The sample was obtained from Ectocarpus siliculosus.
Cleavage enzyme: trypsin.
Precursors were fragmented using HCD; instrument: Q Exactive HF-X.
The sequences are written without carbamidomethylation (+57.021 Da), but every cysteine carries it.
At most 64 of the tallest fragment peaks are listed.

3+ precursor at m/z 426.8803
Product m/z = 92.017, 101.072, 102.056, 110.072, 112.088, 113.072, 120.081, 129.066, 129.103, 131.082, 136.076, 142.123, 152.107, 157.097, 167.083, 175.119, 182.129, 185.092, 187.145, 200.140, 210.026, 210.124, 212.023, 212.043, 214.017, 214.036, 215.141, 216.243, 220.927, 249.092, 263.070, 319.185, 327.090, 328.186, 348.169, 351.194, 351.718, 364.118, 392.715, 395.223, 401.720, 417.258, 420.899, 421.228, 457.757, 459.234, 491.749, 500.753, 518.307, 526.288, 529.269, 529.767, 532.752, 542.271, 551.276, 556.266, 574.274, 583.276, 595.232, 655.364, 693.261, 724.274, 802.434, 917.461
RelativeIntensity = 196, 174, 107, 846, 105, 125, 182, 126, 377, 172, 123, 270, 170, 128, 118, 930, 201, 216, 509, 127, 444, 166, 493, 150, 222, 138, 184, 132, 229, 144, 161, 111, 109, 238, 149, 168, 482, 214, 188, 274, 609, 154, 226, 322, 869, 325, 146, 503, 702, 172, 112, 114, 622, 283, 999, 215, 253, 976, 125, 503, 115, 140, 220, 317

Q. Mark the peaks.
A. 110.072 is H immonium; 112.088 is R-NH3 immonium; 120.081 is F immonium; 175.119 is y1; 187.145 is a2; 215.141 is b2; 249.092 is int TM(+15.99); 263.070 is int M(+15.99)D; 328.186 is y5^2; 364.118 is int TM(+15.99)D; 392.715 is y6-H2O^2; 401.720 is y6^2; 417.258 is y3; 459.234 is y7^2; 500.753 is y8-CH4SO^2; 518.307 is y4; 532.752 is y8^2; 551.276 is y9-CH4SO^2; 574.274 is y9-H2O^2; 583.276 is y9^2; 655.364 is y5; 802.434 is y6; 917.461 is y7

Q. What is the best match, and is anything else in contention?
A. LTM(+15.99)DFHTNKR (firm, 99%)

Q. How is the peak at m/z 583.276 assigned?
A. For m/z 583.276, the assignment is y9^2: the last 9 residues (TMDFHTNKR), charge 2+.

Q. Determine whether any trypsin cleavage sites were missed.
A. The peptide has 1, after K9.